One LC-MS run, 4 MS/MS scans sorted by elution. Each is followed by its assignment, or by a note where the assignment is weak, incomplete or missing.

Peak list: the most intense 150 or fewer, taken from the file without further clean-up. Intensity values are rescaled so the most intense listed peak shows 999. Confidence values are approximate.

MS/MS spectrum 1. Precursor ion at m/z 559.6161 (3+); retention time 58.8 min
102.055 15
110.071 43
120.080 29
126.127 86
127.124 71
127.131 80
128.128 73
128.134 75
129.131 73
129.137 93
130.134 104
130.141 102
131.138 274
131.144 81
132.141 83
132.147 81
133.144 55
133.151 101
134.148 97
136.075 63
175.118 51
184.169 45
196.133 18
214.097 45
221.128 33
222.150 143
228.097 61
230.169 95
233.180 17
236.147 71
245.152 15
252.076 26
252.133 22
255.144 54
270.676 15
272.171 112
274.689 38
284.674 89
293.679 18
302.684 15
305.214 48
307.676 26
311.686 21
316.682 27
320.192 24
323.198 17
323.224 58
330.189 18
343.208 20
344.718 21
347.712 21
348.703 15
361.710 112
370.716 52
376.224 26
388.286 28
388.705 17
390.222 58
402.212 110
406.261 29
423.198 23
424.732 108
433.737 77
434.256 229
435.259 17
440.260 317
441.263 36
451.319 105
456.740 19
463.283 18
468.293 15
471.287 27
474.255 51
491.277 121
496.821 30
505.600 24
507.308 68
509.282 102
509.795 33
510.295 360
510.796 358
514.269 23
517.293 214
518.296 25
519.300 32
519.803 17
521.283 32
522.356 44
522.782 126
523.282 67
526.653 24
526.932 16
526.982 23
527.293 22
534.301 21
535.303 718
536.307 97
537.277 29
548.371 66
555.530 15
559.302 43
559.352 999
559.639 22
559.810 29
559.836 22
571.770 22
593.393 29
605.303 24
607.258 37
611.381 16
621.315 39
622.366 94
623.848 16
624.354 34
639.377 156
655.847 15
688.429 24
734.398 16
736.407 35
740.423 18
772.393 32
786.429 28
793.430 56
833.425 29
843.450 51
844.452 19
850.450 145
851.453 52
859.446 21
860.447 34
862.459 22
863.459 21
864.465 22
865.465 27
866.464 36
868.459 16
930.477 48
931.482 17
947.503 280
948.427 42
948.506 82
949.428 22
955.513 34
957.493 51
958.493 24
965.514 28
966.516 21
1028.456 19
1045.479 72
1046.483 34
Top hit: (+304.21)-ETPPGGNLS(+79.97)PAPR [98%]
Mods: a TMTpro tag on the N-terminus and phosphorylation on S9
Chemical formula: C63[13C]7H115N18[15N]2O25P
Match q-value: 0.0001
Observed mass: 1675.826 Da
Peak identities: immonium E = 102.06, tag reporter = 126.13, tag reporter = 127.12, tag reporter = 127.13, tag reporter = 128.13, tag reporter = 128.13, tag reporter = 129.13, tag reporter = 129.14, tag reporter = 130.13, tag reporter = 130.14, tag reporter = 131.14, tag reporter = 131.14, tag reporter = 132.14, tag reporter = 132.15, tag reporter = 133.14, tag reporter = 133.15, tag reporter = 134.15, y1+ = 175.12, int. PPG = 252.13, y2-NH3+ = 255.14, y2+ = 272.17, cleaved tag = 305.21, y6-H3PO4++ = 311.69, y3+ = 343.21, a1+ = 406.26, int. PPGGN = 423.20, b1+ = 434.26, b1+ isotope = 435.26, y4+ = 440.26, y4+ isotope = 441.26, y10-H3PO4++ = 474.26, a2+ = 507.31, y5-H3PO4+ = 509.28, b2-H2O+ = 517.29, b2-H2O+ isotope = 518.30, y11-H3PO4++ = 522.78, y11-H3PO4++ isotope = 523.28, b2+ = 535.30, b2+ isotope = 536.31, y11++ = 571.77, y5+ = 607.26, y6-H3PO4+ = 622.37, y7-H3PO4+ = 736.41, b5+ = 786.43, y8-H3PO4+ = 793.43, b6+ = 843.45, b6+ isotope = 844.45, y9-H3PO4+ = 850.45, y9-H3PO4+ isotope = 851.45, y10-H3PO4+ = 947.50, y9+ = 948.43, y10-H3PO4+ isotope = 948.51, y9+ isotope = 949.43, b7+ = 957.49, b7+ isotope = 958.49, y10-NH3+ = 1028.46, y10+ = 1045.48, y10+ isotope = 1046.48

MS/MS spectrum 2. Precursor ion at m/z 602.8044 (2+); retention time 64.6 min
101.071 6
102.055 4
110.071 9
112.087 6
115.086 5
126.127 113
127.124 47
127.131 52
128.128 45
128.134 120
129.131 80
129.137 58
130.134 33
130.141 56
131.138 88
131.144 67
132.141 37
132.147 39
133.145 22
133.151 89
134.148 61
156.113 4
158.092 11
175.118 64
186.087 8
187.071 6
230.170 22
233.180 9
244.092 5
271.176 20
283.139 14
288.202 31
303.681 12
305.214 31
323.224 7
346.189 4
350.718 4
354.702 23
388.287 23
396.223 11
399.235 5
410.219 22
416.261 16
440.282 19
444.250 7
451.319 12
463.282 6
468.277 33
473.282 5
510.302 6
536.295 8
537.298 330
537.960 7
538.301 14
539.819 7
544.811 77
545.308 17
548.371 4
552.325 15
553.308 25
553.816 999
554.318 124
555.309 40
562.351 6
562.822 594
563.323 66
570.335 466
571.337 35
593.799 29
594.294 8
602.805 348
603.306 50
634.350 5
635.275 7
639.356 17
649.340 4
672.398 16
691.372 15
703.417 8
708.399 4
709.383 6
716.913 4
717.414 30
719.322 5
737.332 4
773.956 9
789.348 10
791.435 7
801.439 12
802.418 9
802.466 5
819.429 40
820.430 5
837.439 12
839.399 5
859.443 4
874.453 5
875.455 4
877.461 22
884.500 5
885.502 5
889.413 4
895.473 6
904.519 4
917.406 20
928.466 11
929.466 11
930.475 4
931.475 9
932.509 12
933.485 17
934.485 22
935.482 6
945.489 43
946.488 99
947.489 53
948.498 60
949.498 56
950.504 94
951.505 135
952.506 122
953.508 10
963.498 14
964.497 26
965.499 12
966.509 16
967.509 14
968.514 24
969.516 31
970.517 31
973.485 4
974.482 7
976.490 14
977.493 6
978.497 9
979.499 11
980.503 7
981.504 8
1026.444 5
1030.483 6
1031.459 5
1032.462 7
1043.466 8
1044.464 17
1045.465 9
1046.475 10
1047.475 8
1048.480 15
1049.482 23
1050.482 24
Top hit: (+304.21)-YS(+79.97)PGQLR [99%]
Mods: a TMTpro tag on the N-terminus and phosphorylation on S2
Chemical formula: C44[13C]7H83N12[15N]2O17P
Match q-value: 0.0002
Observed mass: 1203.594 Da
Peak identities: immonium Q = 101.07, immonium R-NH3 = 112.09, tag reporter = 126.13, tag reporter = 127.12, tag reporter = 127.13, tag reporter = 128.13, tag reporter = 128.13, tag reporter = 129.13, tag reporter = 129.14, tag reporter = 130.13, tag reporter = 130.14, tag reporter = 131.14, tag reporter = 131.14, tag reporter = 132.14, tag reporter = 132.15, tag reporter = 133.15, tag reporter = 133.15, tag reporter = 134.15, y1-NH3+ = 158.09, y1+ = 175.12, int. GQ = 186.09, y2-NH3+ = 271.18, int. PGQ = 283.14, y2+ = 288.20, cleaved tag = 305.21, int. PGQL = 396.22, y3-NH3+ = 399.24, y3+ = 416.26, a1+ = 440.28, b1+ = 468.28, y4+ = 473.28, b2-H3PO4+ = 537.30, b2-H3PO4+ isotope = 538.30, y5-NH3+ = 553.31, prec-H3PO4++ = 553.82, prec-H3PO4++ isotope = 554.32, y5+ = 570.34, y5+ isotope = 571.34, prec-H2O++ = 593.80, prec-NH3++ = 594.29, prec++ = 602.81, prec++ isotope = 603.31, b3-H3PO4+ = 634.35, b2+ = 635.28, y6-H3PO4+ = 639.36, b4-H3PO4+ = 691.37, y6-H2O+ = 719.32, y6+ = 737.33, b4+ = 789.35, b5-H3PO4+ = 819.43, b5-H3PO4+ isotope = 820.43, a5+ = 889.41, b5+ = 917.41, b6-H3PO4+ = 932.51, b6+ = 1030.48

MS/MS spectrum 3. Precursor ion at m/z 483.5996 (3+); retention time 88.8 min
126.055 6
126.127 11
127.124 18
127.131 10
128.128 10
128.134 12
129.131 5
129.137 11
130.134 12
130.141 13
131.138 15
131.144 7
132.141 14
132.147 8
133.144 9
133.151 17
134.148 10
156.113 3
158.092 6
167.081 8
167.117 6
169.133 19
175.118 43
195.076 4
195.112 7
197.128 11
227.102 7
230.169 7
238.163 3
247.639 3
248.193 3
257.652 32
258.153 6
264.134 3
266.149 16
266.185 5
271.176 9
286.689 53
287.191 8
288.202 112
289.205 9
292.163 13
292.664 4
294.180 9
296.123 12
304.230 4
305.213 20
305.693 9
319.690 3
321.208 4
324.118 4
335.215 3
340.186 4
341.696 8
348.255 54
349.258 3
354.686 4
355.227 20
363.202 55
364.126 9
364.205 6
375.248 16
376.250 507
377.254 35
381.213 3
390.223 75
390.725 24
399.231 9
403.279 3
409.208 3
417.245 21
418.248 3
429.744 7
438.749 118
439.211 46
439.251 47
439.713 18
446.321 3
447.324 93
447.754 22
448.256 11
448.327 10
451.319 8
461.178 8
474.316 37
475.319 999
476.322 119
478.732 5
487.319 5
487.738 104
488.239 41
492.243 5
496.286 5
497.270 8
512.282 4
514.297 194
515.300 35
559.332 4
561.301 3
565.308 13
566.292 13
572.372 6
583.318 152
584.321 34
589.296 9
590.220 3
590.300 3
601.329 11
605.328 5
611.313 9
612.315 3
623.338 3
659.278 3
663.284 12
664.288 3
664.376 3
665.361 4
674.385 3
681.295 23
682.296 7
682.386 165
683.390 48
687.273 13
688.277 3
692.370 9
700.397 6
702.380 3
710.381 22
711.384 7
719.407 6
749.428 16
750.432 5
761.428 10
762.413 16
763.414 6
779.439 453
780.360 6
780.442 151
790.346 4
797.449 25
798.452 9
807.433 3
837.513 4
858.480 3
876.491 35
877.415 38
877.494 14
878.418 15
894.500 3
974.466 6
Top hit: (+304.21)-AVPPVS(+79.97)PELR [99%]
Mods: a TMTpro tag on the N-terminus and phosphorylation on S6
Chemical formula: C56[13C]7H107N14[15N]2O20P
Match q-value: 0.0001
Observed mass: 1447.777 Da
Peak identities: tag reporter = 126.13, tag reporter = 127.12, tag reporter = 127.13, tag reporter = 128.13, tag reporter = 128.13, tag reporter = 129.13, tag reporter = 129.14, tag reporter = 130.13, tag reporter = 130.14, tag reporter = 131.14, tag reporter = 131.14, tag reporter = 132.14, tag reporter = 132.15, tag reporter = 133.14, tag reporter = 133.15, tag reporter = 134.15, y1-NH3+ = 158.09, int. PP-CO = 167.12, int. VP-CO = 169.13, y1+ = 175.12, int. PP = 195.11, int. VP = 197.13, int. PE = 227.10, y4++ = 257.65, y4++ isotope = 258.15, y2-NH3+ = 271.18, y2+ = 288.20, y2+ isotope = 289.21, y5-H3PO4++ = 292.16, y5-H3PO4++ isotope = 292.66, int. VPP = 294.18, cleaved tag = 305.21, int. PEL = 340.19, y6-H3PO4++ = 341.70, a1+ = 348.26, a1+ isotope = 349.26, int. PVS(+79.97) = 364.13, b1+ = 376.25, b1+ isotope = 377.25, y7-H3PO4++ = 390.22, y7-H3PO4++ isotope = 390.73, y3-H2O+ = 399.23, y3+ = 417.25, y3+ isotope = 418.25, y8-H3PO4++ = 438.75, y7++ = 439.21, y8-H3PO4++ isotope = 439.25, y7++ isotope = 439.71, a2+ = 447.32, a2+ isotope = 448.33, int. PPVS(+79.97) = 461.18, b2+ = 475.32, b2+ isotope = 476.32, y8-H2O++ = 478.73, y8++ = 487.74, y8++ isotope = 488.24, y4-H2O+ = 496.29, y4-NH3+ = 497.27, y4+ = 514.30, y4+ isotope = 515.30, b3+ = 572.37, y5-H3PO4+ = 583.32, y5-H3PO4+ isotope = 584.32, int. PVS(+79.97)PE = 590.22, y5-H2O+ = 663.28, y5-H2O+ isotope = 664.29, y5+ = 681.30, y5+ isotope = 682.30, y6-H3PO4+ = 682.39, y6-H3PO4+ isotope = 683.39, int. PPVS(+79.97)PE = 687.27, int. PPVS(+79.97)PE isotope = 688.28, y7-H3PO4+ = 779.44, y6+ = 780.36, y7-H3PO4+ isotope = 780.44, b6-H3PO4+ = 837.51, y8-H3PO4+ = 876.49, y7+ = 877.42, y8-H3PO4+ isotope = 877.49, y7+ isotope = 878.42, y8+ = 974.47

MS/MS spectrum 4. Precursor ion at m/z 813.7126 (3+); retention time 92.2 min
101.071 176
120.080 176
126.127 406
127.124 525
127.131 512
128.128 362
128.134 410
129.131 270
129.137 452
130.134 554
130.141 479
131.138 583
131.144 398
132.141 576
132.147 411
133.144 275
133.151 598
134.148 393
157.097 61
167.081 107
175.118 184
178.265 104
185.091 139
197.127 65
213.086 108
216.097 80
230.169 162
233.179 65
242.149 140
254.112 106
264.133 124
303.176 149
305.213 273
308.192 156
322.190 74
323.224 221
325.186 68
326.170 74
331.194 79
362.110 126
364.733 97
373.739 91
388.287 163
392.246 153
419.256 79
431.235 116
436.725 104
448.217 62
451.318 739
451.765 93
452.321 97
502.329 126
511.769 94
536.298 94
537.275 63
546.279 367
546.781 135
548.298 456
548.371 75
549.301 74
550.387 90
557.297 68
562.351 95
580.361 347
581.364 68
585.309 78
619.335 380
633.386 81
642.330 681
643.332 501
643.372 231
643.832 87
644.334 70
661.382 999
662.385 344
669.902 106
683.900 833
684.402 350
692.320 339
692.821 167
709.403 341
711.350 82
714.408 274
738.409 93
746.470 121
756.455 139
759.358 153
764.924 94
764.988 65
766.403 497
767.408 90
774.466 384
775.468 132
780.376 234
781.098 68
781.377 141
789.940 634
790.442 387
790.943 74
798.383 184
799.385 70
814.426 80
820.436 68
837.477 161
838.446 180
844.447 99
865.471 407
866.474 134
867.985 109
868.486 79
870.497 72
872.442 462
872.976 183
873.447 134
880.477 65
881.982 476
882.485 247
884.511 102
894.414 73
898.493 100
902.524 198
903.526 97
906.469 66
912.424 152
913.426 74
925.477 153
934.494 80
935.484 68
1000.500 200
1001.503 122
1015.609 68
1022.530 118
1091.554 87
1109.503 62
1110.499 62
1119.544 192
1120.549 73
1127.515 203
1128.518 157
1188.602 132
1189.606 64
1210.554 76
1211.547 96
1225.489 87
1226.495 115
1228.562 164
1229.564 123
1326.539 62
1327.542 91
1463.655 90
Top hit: (+304.21)-SSS(+79.97)LIQLTSQNSS(+79.97)PNQQR [55%]; else (+304.21)-SS(+79.97)SLIQLTSQNSS(+79.97)PNQQR [40%]
Too few site-determining ions to place the modification firmly.
Observed mass: 2438.116 Da
Peak identities for the first candidate: immonium Q = 101.07, tag reporter = 126.13, tag reporter = 127.12, tag reporter = 127.13, tag reporter = 128.13, tag reporter = 128.13, tag reporter = 129.13, tag reporter = 129.14, tag reporter = 130.13, tag reporter = 130.14, tag reporter = 131.14, tag reporter = 131.14, tag reporter = 132.14, tag reporter = 132.15, tag reporter = 133.14, tag reporter = 133.15, tag reporter = 134.15, y1+ = 175.12, y2+ = 303.18, cleaved tag = 305.21, b1+ = 392.25, y3+ = 431.24, b3-H3PO4+ = 548.30, b3-H3PO4+ isotope = 549.30, y5+ = 642.33, y5+ isotope = 643.33, y5+ 2nd isotope = 644.33, b4-H3PO4+ = 661.38, b4-H3PO4+ isotope = 662.39, y6-H3PO4+ = 711.35, b4+ = 759.36, b5-H3PO4+ = 774.47, b5-H3PO4+ isotope = 775.47, y7-H3PO4+ = 798.38, y7-H3PO4+ isotope = 799.39, a5+ = 844.45, b5+ = 872.44, b5+ isotope = 873.45, b6-H3PO4+ = 902.52, b6-H3PO4+ isotope = 903.53, y8-H3PO4+ = 912.42, y8-H3PO4+ isotope = 913.43, b6+ = 1000.50, b6+ isotope = 1001.50, b7-H3PO4+ = 1015.61, y10-H3PO4+ = 1127.52, y10-H3PO4+ isotope = 1128.52, y10+ = 1225.49, y10+ isotope = 1226.50, y11-H3PO4+ = 1228.56, y11-H3PO4+ isotope = 1229.56, y11+ = 1326.54, y11+ isotope = 1327.54

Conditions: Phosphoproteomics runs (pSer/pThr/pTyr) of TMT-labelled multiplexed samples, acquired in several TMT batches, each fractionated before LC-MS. Cleavage enzyme: trypsin. The fragments were produced by HCD.